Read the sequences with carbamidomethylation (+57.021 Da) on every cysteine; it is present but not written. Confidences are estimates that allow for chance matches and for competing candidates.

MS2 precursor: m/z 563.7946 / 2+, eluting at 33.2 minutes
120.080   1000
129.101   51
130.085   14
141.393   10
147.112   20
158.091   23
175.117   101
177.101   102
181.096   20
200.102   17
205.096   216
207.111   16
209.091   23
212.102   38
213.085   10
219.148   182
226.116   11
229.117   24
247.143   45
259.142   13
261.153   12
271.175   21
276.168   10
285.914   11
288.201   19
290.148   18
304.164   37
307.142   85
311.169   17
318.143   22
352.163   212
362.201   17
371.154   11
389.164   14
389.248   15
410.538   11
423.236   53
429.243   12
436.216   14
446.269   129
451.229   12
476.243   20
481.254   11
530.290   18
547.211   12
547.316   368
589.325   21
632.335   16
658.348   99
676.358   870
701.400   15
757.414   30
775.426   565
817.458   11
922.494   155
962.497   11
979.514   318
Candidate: FGFVETGTIR [secure, 99%]
PTMs: none
Explained intensity: 89%
Backbone bonds with an ion: 9 of 9
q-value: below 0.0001
Source protein: GCN5-related N-acetyltransferase (Fjoh_2779, A5FG65)
Position in protein: 136-145
Organism: Flavobacterium johnsoniae
Neutral mass: 1125.575 Da
Annotation:
* 120.080 = immonium F
* 158.091 = y(1)-NH3
* 175.117 = y(1)
* 177.101 = a(2)
* 205.096 = b(2)
* 219.148 = int. FV-CO
* 229.117 = int. VE
* 247.143 = int. FV
* 271.175 = y(2)-NH3
* 288.201 = y(2)
* 304.164 = int. GFV
* 352.163 = b(3)
* 389.164 = int. ETGT
* 389.248 = y(3)
* 423.236 = a(4)
* 429.243 = y(4)-NH3
* 446.269 = y(4)
* 451.229 = b(4)
* 481.254 = y(9)-H2O++
* 530.290 = y(5)-NH3
* 547.316 = y(5)
* 658.348 = y(6)-H2O
* 676.358 = y(6)
* 757.414 = y(7)-H2O
* 775.426 = y(7)
* 922.494 = y(8)
* 979.514 = y(9)

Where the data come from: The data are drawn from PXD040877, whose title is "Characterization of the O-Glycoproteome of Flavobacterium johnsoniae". The sample was taken from Flavobacterium johnsoniae UW101. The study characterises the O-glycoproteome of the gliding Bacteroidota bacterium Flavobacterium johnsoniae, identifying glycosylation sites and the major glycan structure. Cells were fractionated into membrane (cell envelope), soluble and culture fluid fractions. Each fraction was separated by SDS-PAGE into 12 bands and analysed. Conditions of this sample: strain: UW101; material: soluble fraction; extract: SDS-PAGE gel bands, trypsin digest. Enzyme used for proteolysis: trypsin. Instrument for these spectra: Orbitrap Fusion Lumos.